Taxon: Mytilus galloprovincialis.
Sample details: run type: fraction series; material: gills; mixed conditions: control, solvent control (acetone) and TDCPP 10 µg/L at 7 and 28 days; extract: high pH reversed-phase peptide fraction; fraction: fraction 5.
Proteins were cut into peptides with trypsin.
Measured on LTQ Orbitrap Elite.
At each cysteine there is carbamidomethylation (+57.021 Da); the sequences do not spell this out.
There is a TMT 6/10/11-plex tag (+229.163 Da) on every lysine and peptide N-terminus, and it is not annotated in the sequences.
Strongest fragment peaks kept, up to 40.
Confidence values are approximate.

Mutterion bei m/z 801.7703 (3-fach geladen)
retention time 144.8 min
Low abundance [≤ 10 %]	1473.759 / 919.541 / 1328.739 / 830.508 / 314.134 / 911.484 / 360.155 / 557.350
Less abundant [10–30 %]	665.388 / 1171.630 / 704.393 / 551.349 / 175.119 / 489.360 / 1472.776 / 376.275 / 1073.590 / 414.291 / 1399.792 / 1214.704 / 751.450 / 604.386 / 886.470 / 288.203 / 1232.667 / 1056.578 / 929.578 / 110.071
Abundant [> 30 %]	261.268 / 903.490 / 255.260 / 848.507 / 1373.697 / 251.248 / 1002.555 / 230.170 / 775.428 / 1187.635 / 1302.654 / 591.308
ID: ALHNYTLEPSEAPFDLK (prob. 99%)
Formula: C105[13C]8H173N23[15N]2O32
Calculated mass: 2402.2888 Da
Precursor mass error: +0.1 ppm
Explained intensity: 30%
Bonds covered: 10 of 16
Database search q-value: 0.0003
Protein match: Coatomer subunit gamma (MGAL_10B001934, A0A8B6BSR2)
Residues: 561-577
Order not fixed by the main ion series: A1-L2, Y5-E8, P9-E11
Matched peaks: imm. H = 110.071, intact tag = 230.170, EPS internal = 314.134, PFD internal = 360.155, y1 = 376.275, b2 = 414.291, y2 = 489.360, b3 = 551.349, y3 = 604.386, b4 = 665.388, y4 = 751.450, y5 = 848.507, b6-H2O = 911.484, y6 = 919.541, b8 = 1171.630, y9 = 1232.667